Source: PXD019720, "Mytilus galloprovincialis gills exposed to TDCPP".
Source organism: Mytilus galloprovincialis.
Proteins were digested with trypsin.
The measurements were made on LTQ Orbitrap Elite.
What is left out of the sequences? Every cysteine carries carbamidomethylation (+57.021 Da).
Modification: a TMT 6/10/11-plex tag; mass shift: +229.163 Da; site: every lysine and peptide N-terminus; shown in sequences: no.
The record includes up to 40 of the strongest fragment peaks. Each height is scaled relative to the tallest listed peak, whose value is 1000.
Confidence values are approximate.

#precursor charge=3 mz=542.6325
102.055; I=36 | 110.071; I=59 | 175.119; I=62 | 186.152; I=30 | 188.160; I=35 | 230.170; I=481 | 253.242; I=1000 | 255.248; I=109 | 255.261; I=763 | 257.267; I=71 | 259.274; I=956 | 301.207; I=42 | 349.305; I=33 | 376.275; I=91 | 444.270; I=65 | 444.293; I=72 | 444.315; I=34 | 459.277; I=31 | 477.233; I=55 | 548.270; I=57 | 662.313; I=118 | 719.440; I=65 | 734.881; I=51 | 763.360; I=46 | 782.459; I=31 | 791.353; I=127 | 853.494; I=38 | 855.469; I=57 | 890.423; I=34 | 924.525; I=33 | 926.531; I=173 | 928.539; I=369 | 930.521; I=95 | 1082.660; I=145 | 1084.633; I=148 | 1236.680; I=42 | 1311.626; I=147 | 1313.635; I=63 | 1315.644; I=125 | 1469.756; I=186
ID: CSANEVFKGR, 0.90
Mods: only the fixed ones
Calculated mass: 1624.8761 Da
Intensity explained: 18%
Cleavages seen: 7 of 9
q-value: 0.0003
Protein's organism: Mytilus galloprovincialis
Residues the ladder does not order: F7-G9
Identified fragments: tag ion 230.170, b5+ 791.353, b4+ 662.313, y4-NH3+ 719.440, y1+ 175.119, b3+ 548.270, b2+ 477.233, a5+ 763.360, y9+ 1236.680, imm(E) 102.055, b6+ 890.423